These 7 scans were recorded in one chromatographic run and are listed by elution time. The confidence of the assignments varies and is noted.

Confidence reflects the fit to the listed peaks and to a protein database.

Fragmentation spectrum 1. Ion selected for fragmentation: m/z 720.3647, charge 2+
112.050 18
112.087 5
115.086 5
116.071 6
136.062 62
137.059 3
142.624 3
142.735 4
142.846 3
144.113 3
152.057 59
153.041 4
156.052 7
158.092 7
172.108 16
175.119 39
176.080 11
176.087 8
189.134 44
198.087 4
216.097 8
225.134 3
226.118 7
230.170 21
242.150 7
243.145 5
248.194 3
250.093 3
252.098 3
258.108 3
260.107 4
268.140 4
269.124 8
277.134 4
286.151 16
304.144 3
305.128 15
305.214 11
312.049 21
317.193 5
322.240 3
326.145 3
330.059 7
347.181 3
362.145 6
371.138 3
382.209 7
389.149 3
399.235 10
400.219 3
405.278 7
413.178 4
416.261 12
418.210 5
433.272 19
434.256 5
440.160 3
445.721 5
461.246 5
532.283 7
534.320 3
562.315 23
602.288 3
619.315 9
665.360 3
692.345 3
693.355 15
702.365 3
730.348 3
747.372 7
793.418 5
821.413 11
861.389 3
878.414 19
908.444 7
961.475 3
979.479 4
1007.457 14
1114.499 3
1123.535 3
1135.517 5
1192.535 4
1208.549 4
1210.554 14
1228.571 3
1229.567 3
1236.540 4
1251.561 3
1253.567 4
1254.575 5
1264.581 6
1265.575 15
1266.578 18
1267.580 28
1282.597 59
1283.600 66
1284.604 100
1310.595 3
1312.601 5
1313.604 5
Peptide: [+304.2071]-QEMQSAGSQR[+14.0157] (high, 85%)
Explained intensity: 25% | Bonds covered: 8 of 9
Annotation:
172.108 → y1-NH3
189.134 → y1
198.087 → int SAG-H2O
216.097 → int SAG
305.214 → tag ion
317.193 → y2
371.138 → int EMQ-H2O
389.149 → int EMQ
405.278 → a1
433.272 → b1
461.246 → y4
532.283 → y5
534.320 → a2
562.315 → b2
602.288 → y6-NH3
619.315 → y6
665.360 → a3
693.355 → b3
730.348 → y7-NH3
747.372 → y7
793.418 → a4
821.413 → b4
861.389 → y8-NH3
878.414 → y8
908.444 → b5
961.475 → b6-H2O
979.479 → b6
1007.457 → y9
1123.535 → b8

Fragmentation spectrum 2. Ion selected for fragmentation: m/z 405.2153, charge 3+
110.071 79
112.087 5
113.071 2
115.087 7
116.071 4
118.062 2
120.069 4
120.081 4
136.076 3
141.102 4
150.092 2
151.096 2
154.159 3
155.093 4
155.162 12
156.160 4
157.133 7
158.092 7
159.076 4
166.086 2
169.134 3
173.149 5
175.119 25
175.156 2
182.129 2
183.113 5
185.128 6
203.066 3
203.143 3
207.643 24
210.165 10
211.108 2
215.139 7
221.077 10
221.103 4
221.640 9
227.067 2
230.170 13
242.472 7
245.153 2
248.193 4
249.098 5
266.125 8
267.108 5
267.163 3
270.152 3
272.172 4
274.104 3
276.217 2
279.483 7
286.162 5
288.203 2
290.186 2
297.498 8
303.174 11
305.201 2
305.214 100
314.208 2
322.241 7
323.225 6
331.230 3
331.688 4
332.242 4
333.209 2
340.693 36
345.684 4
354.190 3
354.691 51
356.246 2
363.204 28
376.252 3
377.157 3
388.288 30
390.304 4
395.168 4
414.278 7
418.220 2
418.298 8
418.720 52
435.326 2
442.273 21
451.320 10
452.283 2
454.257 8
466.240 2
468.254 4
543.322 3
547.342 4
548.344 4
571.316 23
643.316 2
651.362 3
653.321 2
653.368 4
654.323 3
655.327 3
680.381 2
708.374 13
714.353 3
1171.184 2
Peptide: [+304.2071]-HEHQVM[+15.9949]L (high, 85%)
Explained intensity: 45% | Bonds covered: 5 of 6
Annotation:
110.071 → Imm-H
215.139 → y2-CH4SO
221.640 → b1++
286.162 → b2++
305.214 → tag ion
314.208 → y3-CH4SO
345.684 → b3-H2O++
354.691 → b3++
377.157 → int EHQ-H2O
395.168 → int EHQ
414.278 → a1
418.720 → b4++
442.273 → b1
468.254 → b5++
543.322 → a2
571.316 → b2
643.316 → y5
680.381 → a3
708.374 → b3

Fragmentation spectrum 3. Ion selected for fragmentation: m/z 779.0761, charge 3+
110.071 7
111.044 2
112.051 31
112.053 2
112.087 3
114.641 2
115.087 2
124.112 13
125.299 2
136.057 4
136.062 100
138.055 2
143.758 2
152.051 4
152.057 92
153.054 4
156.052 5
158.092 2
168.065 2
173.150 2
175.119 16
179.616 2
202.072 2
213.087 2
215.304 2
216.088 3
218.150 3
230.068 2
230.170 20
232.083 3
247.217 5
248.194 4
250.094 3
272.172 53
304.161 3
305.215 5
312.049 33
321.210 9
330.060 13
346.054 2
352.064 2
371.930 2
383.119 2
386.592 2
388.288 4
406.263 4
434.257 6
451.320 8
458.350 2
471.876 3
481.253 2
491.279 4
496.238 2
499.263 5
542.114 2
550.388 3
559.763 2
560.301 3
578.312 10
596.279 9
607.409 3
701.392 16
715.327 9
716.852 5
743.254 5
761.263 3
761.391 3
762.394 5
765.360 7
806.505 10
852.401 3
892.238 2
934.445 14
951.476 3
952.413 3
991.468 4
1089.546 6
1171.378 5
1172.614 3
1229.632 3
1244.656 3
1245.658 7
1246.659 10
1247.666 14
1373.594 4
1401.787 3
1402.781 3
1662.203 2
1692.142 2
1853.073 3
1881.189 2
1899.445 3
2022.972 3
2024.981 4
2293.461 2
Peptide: [+304.2071]-EGSP[+15.9949]GADGPP[+15.9949]GRDGAAGVK[+304.2071] (very low, 35%)
Annotation:
112.087 → Imm-R-NH3
305.215 → tag ion
406.263 → a1
434.257 → b1
451.320 → y1
491.279 → b2
550.388 → y2
560.301 → b3-H2O
578.312 → b3
607.409 → y3
701.392 → y12++
765.360 → b13++
806.505 → y6
934.445 → b7
991.468 → b8
1401.787 → y12
1402.781 → y12 iso1

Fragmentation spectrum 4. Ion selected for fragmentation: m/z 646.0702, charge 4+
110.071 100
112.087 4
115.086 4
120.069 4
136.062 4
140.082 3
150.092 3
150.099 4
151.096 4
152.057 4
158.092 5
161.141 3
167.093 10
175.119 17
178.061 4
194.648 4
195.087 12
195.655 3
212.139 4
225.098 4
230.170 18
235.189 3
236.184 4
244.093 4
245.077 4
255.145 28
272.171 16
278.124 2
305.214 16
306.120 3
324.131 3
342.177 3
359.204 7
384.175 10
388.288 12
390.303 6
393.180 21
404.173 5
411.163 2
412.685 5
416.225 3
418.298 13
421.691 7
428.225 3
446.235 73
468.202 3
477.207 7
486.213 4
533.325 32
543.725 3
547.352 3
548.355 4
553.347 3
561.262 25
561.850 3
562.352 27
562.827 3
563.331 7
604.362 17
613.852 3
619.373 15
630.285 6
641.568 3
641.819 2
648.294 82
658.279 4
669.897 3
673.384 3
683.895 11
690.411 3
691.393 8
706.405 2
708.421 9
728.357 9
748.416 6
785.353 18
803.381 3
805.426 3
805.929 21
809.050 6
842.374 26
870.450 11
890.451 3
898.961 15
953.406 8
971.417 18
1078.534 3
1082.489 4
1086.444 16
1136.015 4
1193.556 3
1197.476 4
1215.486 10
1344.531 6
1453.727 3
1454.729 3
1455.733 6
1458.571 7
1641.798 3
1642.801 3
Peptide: [+304.2071]-IDASK[+304.2071]NEEDEGHSN[+0.9840]SSPR (very high, 99%)
Explained intensity: 81% | Bonds covered: 17 of 17
Annotation:
110.071 → Imm-H
112.087 → Imm-R-NH3
158.092 → y1-NH3
167.093 → int GH-CO
175.119 → y1
195.087 → int GH
225.098 → int HS
244.093 → int NE
245.077 → int ED
255.145 → y2-NH3
272.171 → y2
305.214 → tag ion
306.120 → int EGH-H2O
324.131 → int EGH
342.177 → y3-NH3
359.204 → y3
384.175 → y7-H2O++
390.303 → a1
393.180 → y7++
411.163 → int EGHS
412.685 → y8-H2O++
418.298 → b1
421.691 → y8++
428.225 → y4-H2O
446.235 → y4
477.207 → y9-H2O++
486.213 → y9++
533.325 → b2
543.725 → y10++
547.352 → int K[+304.2071]N
553.347 → b5-H2O++
561.262 → y5
562.352 → b5++
604.362 → b3
619.373 → b6++
630.285 → y6-H2O
641.568 → prec-H2O++++
641.819 → prec-NH3++++
648.294 → y6
673.384 → b4-H2O
683.895 → b7++
691.393 → b4
706.405 → int DASK[+304.2071]
748.416 → b8++
785.353 → y7
805.929 → b9++
842.374 → y8
870.450 → b10++
890.451 → b11-NH3++
898.961 → b11++
953.406 → y9-H2O
971.417 → y9
1082.489 → y17++
1086.444 → y10
1197.476 → y11-H2O
1215.486 → y11
1344.531 → y12
1458.571 → y13

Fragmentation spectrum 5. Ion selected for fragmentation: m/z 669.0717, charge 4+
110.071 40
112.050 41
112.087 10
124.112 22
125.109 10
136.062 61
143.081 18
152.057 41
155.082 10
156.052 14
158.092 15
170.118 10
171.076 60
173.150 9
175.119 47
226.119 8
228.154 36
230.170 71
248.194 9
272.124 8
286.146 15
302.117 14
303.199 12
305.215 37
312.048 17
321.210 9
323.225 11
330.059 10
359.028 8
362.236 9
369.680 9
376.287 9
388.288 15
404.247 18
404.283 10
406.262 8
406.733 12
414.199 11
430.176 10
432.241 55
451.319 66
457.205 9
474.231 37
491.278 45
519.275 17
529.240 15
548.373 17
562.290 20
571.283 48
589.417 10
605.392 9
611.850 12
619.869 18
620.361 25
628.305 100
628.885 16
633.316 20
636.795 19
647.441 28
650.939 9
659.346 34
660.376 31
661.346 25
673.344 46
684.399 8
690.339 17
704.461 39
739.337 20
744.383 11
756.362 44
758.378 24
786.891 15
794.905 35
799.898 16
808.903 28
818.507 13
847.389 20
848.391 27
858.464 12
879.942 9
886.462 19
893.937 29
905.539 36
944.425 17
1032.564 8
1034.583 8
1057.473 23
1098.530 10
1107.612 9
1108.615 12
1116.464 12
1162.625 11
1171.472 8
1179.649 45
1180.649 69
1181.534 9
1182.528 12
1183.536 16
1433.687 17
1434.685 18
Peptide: [+304.2071]-GEP[+15.9949]GP[+15.9949]GGRPGFP[+15.9949]GTP[+15.9949]GMQGPP[+15.9949]GER (very low, 35%); alternatively [+304.2071]-GEP[+15.9949]GPGGRP[+15.9949]GFP[+15.9949]GTP[+15.9949]GMQGPP[+15.9949]GER (very low, 35%)
The peaks do not settle the modification site.
Annotation (top candidate):
112.087 → Imm-R-NH3
158.092 → y1-NH3
175.119 → y1
272.124 → int P[+15.9949]GT
286.146 → y5++
302.117 → int P[+15.9949]GM
305.215 → tag ion
362.236 → b1
369.680 → y7-H2O++
430.176 → int P[+15.9949]GMQ
457.205 → y4-NH3
474.231 → y4
491.278 → b2
529.240 → y10++
562.290 → b9-H2O++
571.283 → y5
628.305 → y6
661.346 → b4
673.344 → b11++
739.337 → y7-NH3
756.362 → y7
758.378 → b13++
799.898 → b14-H2O++
808.903 → b14++
893.937 → b16++
944.425 → y9
1057.473 → y10

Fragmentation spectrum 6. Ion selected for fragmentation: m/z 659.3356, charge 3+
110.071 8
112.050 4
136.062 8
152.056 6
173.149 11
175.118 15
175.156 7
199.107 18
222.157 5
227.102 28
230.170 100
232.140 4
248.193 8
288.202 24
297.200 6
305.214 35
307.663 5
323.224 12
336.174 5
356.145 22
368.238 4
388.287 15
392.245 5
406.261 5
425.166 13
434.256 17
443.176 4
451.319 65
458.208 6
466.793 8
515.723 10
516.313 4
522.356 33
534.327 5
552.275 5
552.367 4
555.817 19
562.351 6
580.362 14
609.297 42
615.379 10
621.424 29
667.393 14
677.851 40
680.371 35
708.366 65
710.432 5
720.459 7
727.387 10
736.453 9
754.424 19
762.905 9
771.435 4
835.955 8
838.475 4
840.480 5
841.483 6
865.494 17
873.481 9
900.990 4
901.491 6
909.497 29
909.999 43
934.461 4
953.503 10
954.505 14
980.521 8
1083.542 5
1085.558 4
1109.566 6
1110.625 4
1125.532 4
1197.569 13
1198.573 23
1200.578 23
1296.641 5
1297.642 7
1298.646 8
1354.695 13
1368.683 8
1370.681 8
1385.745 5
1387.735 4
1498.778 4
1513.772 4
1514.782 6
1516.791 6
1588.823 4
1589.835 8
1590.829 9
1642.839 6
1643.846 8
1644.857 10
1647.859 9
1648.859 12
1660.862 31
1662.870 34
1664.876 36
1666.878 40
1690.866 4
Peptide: [+304.2071]-SC[+57.0215]GVPEESASSEK[+304.2071] isolated at M+1 (very high, 99%)
Explained intensity: 22% | Bonds covered: 9 of 12
Annotation:
305.214 → tag ion
392.245 → b1
451.319 → y1
552.275 → b2
562.351 → y2-H2O
580.362 → y2
609.297 → b3
667.393 → y3
680.371 → a4
708.366 → b4
754.424 → y4
934.461 → b6

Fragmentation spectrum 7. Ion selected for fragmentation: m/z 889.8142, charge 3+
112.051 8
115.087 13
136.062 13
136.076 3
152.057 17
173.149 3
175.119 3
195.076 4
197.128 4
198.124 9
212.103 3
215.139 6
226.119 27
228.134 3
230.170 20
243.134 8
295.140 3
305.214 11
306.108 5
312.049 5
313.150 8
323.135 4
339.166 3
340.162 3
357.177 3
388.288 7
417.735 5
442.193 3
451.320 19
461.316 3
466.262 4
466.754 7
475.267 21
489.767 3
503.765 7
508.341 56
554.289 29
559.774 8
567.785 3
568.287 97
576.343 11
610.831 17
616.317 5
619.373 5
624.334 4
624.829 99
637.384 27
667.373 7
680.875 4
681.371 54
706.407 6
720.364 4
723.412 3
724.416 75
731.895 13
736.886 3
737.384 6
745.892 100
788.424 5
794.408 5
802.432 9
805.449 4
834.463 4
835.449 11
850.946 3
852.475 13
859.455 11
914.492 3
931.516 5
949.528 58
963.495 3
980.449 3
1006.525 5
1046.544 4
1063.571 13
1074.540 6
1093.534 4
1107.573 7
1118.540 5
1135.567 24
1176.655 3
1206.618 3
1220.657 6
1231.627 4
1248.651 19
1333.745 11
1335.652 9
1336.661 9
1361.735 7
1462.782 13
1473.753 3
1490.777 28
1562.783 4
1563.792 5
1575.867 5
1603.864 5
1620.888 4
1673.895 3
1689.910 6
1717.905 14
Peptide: [+304.2071]-RDTQSNELIEINPQSEGK[+304.2071] isolated at M+1 (very high, 99%)
Explained intensity: 80% | Bonds covered: 15 of 17
Annotation:
198.124 → int PQ-CO
212.103 → int NP
215.139 → int EL-CO
226.119 → int PQ
228.134 → int IN
243.134 → int EL
295.140 → int PQS-H2O
305.214 → tag ion
313.150 → int PQS
339.166 → int NEL-H2O
340.162 → int NPQ
357.177 → int NEL
417.735 → y5-H2O++
442.193 → int PQSE
451.320 → y1
461.316 → b1
466.262 → y6-H2O++
466.754 → y6-NH3++
475.267 → y6++
503.765 → b6++
508.341 → y2
559.774 → b7-NH3++
568.287 → b7++
576.343 → b2
616.317 → b8-NH3++
619.373 → y3-H2O
624.829 → b8++
637.384 → y3
681.371 → b9++
706.407 → y4-H2O
724.416 → y4
736.886 → b10-H2O++
737.384 → b10-NH3++
745.892 → b10++
788.424 → b4-NH3
802.432 → b11++
805.449 → b4
834.463 → y5-H2O
835.449 → y5-NH3
850.946 → b12-NH3++
852.475 → y5
859.455 → b12++
931.516 → y6-H2O
949.528 → y6
963.495 → b14-NH3++
1006.525 → b6
1046.544 → y7-NH3
1063.571 → y7
1107.573 → a7
1118.540 → b7-NH3
1135.567 → b7
1176.655 → y8
1220.657 → a8
1231.627 → b8-NH3
1248.651 → b8
1333.745 → a9
1361.735 → b9
1462.782 → a10
1473.753 → b10-NH3
1490.777 → b10
1575.867 → a11
1603.864 → b11
1689.910 → a12
1717.905 → b12

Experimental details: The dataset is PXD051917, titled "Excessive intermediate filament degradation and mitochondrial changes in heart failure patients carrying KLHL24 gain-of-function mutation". Source species: Homo sapiens. Cardiomyocytes were lysed in SDS, reduced, alkylated, digested with trypsin, labelled with TMTpro, pooled and split into 20 high-pH fractions. FFPE heart tissue was digested label-free. Both were run on nanoLC C18 with Orbitrap Exploris 480 DDA. Protein cleavage by trypsin. Note that the data were acquired on Orbitrap Exploris 480 with HCD fragmentation.